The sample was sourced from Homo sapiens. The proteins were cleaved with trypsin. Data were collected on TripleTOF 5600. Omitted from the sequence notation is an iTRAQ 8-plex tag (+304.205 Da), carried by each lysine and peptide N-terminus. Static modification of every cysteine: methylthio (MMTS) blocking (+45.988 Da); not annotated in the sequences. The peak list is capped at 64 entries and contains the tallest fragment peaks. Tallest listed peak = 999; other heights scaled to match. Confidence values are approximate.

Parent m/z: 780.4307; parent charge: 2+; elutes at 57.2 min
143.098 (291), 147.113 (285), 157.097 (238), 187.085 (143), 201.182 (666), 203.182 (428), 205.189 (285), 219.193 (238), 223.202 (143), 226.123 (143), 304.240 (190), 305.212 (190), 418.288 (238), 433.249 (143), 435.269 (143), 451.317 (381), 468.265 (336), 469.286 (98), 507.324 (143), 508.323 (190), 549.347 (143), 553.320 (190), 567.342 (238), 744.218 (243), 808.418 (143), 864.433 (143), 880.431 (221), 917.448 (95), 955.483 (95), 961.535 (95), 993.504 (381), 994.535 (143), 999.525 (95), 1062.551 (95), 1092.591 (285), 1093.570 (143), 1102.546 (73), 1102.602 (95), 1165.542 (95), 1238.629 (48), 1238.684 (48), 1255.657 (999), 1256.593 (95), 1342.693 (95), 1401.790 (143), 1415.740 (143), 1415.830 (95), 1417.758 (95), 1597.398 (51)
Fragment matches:
- cleaved tag, 305.212
- y3+, 435.269
- b2+, 567.342
- y7+, 880.431
- y8+, 993.504
- y9+, 1092.591
- b8+, 1238.684
Interpretation: YVLGMQELFR
Assignment confidence: 90%
PTMs: only the fixed ones; Molecular formula: C65[13C]7H114N17[15N]O18S; Theoretical neutral mass: 1558.8484 Da; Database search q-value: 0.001; Order taken from the database: G4-E7, F9-R10